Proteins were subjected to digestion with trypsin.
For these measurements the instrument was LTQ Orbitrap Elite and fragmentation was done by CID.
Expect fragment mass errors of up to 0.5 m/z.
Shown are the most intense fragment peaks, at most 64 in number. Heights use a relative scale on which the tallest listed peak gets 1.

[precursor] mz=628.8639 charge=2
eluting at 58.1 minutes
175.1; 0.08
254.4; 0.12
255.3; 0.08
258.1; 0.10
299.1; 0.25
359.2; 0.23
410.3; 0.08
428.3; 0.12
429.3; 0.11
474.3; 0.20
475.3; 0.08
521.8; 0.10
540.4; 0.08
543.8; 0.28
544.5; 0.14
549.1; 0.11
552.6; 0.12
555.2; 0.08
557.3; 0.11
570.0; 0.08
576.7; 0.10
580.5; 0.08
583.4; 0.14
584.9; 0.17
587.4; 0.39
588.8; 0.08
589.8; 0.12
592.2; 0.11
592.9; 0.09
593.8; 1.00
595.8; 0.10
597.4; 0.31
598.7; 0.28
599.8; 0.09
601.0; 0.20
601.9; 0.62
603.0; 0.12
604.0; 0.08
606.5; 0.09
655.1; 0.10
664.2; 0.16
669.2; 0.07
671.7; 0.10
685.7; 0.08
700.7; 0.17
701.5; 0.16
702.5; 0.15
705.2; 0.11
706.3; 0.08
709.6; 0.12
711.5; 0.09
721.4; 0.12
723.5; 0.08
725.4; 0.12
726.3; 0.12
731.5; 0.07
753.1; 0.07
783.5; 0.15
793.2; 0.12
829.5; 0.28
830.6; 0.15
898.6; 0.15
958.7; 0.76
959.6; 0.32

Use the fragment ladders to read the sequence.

The neutral mass calculated from the precursor m/z 628.8639 and charge 2+ is 1255.713 Da.

y series | from C-terminus | start H2O + H+ (19.018):
y1 175.1: +156.1 = R
y3 359.2: +184.1 = possibly A + L/I, or P + S (order not shown)
y4 474.3: +115.1 = D
y5 587.4: +113.1 = L/I
y7 829.5: +242.1 = possibly E + L/I, or K/Q + N (order not shown)
y8 958.7: +129.2 = E
From the last y ion to the intact peptide (MH+): 298.0 = an unassigned stretch

Series: b; read from: N-terminus; start: a proton (1.007):
b 299.1: +298.1 = an unassigned stretch
b 428.3: +129.2 = E
b 557.3: +129.0 = E
b 783.5: +226.2 = possibly E + P, or L/I + L/I (order not shown)
b 898.6: +115.1 = D
From the last b ion to the whole peptide (MH+ - H2O): 340.1 = an unassigned stretch

From b 557.3, y 587.4 and the neutral mass: 113.0 = L/I

Together the steps give (298.1 Da)EELLD(184.1 Da)R, with each open stretch written as its mass. Any L could be I.

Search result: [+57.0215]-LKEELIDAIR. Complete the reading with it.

298.1 Da is [+57.0215]-LK, whose residues add up to 298.200.
184.1 Da is AI, whose residues add up to 184.121.
The peptide's calculated mass is 1255.714 Da.

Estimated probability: 85%
Marked peaks:
mz,ion
175.1,y1+
359.2,y3+
474.3,y4+
587.4,y5+
829.5,y7+
958.7,y8+
543.8,y9++
299.1,b2+
428.3,b3+
557.3,b4+
783.5,b6+
898.6,b7+
410.3,b3-H2O+
540.4,b4-NH3+
475.3,y4+ isotope
830.6,y7+ isotope
959.6,y8+ isotope